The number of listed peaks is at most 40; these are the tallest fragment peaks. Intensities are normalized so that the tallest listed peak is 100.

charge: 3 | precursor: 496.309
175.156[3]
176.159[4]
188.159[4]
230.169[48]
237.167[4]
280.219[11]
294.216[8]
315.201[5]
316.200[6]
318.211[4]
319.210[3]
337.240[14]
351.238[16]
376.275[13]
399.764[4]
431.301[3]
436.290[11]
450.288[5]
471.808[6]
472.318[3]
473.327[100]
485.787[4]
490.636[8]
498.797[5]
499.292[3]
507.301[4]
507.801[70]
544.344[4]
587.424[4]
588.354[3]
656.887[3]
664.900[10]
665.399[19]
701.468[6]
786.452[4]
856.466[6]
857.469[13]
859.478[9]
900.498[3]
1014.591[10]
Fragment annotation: [(230.169, "tag ion"), (237.167, "y2++"), (294.216, "b1++"), (351.238, "b2++"), (376.275, "y1"), (399.764, "b3++"), (450.288, "b4++"), (473.327, "y2"), (490.636, "precursor-NH3+++"), (498.797, "b5-H2O++"), (499.292, "b5-NH3++"), (507.801, "b5++"), (587.424, "b1"), (588.354, "y3"), (701.468, "b2"), (786.452, "y5"), (900.498, "y6"), (1014.591, "b5")]
Peptide: [+229.1629]-K[+229.1629]NPTDPK[+229.1629] [very high]
Mods: a TMT 6/10/11-plex tag on the N-terminus, a TMT 6/10/11-plex tag on K1 and a TMT 6/10/11-plex tag on K7 | Molecular formula: C58[13C]12H118N13[15N]3O18 | Share of listed intensity explained: 68% | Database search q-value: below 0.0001 | Protein: Delta(14)-sterol reductase LBR (Lbr, Q3U9G9) | Location: 524-530 | Order not shown by the fragments: none

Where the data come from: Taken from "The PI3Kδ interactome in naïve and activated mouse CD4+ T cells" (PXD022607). The sample material stems from Mus musculus. The protein sample was treated with trypsin for digestion. Measured on Q Exactive Plus (HCD).